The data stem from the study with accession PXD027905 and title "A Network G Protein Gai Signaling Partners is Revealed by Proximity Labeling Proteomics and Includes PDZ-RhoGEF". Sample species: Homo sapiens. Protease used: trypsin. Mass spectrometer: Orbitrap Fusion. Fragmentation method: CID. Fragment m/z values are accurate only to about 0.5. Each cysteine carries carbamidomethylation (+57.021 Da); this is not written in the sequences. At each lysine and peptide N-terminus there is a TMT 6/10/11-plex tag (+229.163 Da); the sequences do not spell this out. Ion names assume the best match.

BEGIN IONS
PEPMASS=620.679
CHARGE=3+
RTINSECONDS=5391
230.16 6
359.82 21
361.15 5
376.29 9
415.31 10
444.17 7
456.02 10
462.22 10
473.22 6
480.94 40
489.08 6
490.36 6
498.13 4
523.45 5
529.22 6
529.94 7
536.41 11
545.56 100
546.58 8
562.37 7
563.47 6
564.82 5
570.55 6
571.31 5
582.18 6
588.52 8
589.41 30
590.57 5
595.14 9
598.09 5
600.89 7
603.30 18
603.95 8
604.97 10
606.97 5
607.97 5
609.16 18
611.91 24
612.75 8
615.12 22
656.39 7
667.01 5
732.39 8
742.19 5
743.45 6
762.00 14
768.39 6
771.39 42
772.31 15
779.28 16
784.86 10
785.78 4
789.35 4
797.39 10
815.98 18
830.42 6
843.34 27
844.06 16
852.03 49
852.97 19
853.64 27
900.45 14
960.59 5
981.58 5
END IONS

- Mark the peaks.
  359.82  y4^2+
361.15  y3
415.31  b2
480.94  y6^2+
536.41  y7-18^2+
545.56  y7^2+
603.30  y8^2+
656.39  b4
667.01  y9^2+
771.39  b5
772.31  b5 13C
830.42  y5-17
843.34  b11^2+
900.45  b6
960.59  y6

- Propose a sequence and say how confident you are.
  GQLQDELEKGER
Certainty: near certain, 99%

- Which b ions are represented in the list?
  b2, b4, b5, b6 and b11.

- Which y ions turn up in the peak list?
  y3, y4, y6, y7, y8 and y9.